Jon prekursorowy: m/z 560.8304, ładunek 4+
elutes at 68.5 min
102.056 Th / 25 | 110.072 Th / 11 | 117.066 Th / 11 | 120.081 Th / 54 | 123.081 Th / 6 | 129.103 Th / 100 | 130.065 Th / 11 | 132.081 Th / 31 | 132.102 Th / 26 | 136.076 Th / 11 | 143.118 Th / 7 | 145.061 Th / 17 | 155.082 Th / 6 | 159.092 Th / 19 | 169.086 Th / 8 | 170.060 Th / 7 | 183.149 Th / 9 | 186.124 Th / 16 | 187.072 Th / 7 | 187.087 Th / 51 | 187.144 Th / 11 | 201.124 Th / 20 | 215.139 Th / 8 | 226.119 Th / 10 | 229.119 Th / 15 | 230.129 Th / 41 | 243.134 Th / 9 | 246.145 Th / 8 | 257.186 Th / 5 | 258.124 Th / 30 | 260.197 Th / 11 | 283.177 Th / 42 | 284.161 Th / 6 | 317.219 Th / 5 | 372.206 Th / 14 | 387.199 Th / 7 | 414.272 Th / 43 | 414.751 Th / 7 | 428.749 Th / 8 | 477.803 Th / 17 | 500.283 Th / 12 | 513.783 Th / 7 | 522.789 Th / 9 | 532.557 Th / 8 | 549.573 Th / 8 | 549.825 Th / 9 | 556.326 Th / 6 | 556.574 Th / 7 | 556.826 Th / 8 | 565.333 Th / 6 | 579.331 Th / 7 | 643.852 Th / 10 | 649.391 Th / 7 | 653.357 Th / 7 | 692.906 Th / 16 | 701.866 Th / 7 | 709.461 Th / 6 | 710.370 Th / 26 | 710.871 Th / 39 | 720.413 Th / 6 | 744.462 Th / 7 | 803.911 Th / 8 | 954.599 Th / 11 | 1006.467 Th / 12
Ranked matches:
#1 SGNKIKDLSTIEPLKKLENL, very strong, 99%
Chemical formula: C99H174N26O32; Calculated mass: 2239.2787 Da; Share of listed intensity explained: 26%; Backbone bonds with an ion: 12 of 19; Protein: Acidic leucine-rich nuclear phosphoprotein 32 family member A (Anp32a, O35381); Residues whose order the peaks leave open: S1-G2, N3-K4, K6-D7, P13-L14, K15-E18
What each peak is:
mz,ion
132.10,y1
246.15,y2
744.46,y6
954.60,y8
477.80,y8^2
649.39,y11^2
692.91,y12^2
145.06,b2
387.20,b4
500.28,b5
372.21,b7^2
428.75,b8^2
522.79,b10^2
579.33,b11^2
643.85,b12^2
229.12,y2-NH3
513.78,b10-H2O^2
117.07,a2
556.33,prec-H2O^4
556.57,prec-NH3^4
709.46,internal PLKKLE
102.06,Imm-E
556.83,prec-NH3^4+i

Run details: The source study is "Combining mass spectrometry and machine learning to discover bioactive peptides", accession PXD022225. The sample was taken from Mus musculus. Conditions of this sample: material: brain; strain: C57BL/KS; genotype: Lepr db/+; health: lean control; time: age 15 weeks. The workflow contained no protease digestion step. How were the ions fragmented? By HCD.